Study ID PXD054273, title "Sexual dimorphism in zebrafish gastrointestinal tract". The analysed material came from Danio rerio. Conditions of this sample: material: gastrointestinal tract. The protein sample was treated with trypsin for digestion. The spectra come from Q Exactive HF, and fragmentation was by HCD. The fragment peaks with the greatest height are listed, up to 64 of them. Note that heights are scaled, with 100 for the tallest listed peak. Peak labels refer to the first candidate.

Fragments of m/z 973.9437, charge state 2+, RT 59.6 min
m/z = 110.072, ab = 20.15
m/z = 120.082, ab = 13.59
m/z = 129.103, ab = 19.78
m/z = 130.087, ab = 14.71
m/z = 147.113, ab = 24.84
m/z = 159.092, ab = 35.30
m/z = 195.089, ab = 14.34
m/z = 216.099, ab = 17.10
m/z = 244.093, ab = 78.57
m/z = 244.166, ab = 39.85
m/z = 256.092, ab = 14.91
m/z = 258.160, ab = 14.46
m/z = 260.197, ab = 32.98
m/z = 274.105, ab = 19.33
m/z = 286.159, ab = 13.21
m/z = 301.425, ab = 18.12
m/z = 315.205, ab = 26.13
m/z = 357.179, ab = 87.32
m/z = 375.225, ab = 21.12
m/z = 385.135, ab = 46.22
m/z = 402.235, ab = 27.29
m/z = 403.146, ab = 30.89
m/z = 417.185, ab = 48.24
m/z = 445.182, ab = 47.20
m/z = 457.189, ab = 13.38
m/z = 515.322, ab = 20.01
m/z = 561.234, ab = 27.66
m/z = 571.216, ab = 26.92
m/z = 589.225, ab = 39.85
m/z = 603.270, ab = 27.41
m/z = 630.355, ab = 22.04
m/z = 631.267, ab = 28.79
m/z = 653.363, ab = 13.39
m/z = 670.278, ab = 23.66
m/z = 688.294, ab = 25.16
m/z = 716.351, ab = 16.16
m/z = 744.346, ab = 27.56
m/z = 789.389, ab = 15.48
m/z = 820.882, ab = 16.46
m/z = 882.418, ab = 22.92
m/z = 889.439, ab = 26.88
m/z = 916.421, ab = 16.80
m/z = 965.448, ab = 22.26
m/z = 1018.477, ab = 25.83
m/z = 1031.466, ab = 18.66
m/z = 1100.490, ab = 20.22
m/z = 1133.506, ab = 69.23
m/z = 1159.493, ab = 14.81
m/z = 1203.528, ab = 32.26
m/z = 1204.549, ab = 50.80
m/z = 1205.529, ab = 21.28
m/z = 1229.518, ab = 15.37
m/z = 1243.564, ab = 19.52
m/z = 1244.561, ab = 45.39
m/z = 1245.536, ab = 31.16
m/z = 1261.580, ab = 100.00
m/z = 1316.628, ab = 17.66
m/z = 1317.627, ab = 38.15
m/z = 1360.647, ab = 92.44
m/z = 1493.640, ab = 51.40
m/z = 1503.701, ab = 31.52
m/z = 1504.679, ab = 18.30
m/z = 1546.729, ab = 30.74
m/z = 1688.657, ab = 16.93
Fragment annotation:
y1 +K	147.11
y2 +I	260.20
y3 +D	375.23
y6 +NWN	789.39
y11	1203.53
y12 +L	1316.63
b4	445.18
b5 +W	631.27
b6 +L	744.35
y1-18	129.10
y1-17	130.09
a5	603.27
a6	716.35
precursor-17(2+)	965.45
H immonium	110.07
W immonium	159.09
Peptide: YSGHWLGDNGANWNDIK (probable, 90%)
Modifications: none; Elemental formula: C87H119N25O27; Calculated monoisotopic mass: 1945.8707 Da; Bonds covered: 7 of 16; Source protein: Sucrase-isomaltase, intestinal (si, A0AC58HWA7); Species: Danio rerio; Measured neutral mass: 1945.873 Da